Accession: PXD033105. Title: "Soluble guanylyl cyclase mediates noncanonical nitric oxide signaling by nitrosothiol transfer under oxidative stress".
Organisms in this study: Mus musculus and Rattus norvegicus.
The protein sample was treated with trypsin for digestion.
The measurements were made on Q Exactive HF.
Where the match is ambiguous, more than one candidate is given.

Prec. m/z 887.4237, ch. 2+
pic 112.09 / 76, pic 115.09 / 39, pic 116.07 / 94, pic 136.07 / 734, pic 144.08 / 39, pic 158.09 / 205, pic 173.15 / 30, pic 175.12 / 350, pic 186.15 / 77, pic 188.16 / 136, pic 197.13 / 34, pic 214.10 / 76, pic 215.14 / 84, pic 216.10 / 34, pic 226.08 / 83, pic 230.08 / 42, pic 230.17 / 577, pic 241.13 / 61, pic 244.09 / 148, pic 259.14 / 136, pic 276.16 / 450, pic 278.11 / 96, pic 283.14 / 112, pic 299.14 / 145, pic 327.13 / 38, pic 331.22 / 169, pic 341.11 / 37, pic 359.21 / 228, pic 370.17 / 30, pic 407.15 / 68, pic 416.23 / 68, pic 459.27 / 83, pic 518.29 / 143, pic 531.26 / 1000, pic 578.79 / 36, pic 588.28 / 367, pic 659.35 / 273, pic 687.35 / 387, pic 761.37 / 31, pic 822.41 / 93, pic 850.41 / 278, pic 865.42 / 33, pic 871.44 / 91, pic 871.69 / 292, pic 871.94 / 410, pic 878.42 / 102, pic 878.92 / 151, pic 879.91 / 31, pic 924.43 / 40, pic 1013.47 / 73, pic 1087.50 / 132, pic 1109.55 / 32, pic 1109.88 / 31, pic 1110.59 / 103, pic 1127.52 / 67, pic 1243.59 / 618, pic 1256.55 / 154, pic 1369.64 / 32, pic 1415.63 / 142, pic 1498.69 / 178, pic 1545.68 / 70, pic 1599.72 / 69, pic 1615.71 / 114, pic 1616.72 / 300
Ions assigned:
175.12	y1 +R
276.16	y2 +T
518.29	y4 +LE
761.37	y6 +NE
924.43	y7 +Y
1087.50	y8 +Y
1243.59	y10 +GV
1415.63	y12 +GD
359.21	b1 +[TMT6plex]-E
416.23	b2 +G
531.26	b3 +D
588.28	b4 +G
687.35	b5 +V
850.41	b6 +Y
1013.47	b7 +Y
1127.52	b8 +N
1256.55	b9 +E
1369.64	b10 +L
1498.69	b11 +E
1599.72	b12 +T
158.09	y1-NH3
259.14	y2-NH3
331.22	a1
659.35	a5
822.41	a6
878.42	p-H2O^2
878.92	p-NH3^2
216.10	internal NE-CO
226.08	internal NE-H2O
230.08	internal GDG
244.09	internal NE
278.11	internal YN
299.14	internal YY-CO
327.13	internal YY
407.15	internal YNE
112.09	Imm-R-NH3
136.07	Imm-Y
230.17	intact tag
Proposed peptide: [TMT6plex]-EGDGVYYNELETR (very strong)
Modifications: a TMT 6/10/11-plex tag on the N-terminus; Formula: C74[13C]4H117N18[15N]O28; Theoretical neutral mass: 1772.8420 Da; Matched intensity: 76%; Backbone bonds with an ion: 12 of 12; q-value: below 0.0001; Residues the ladder does not order: none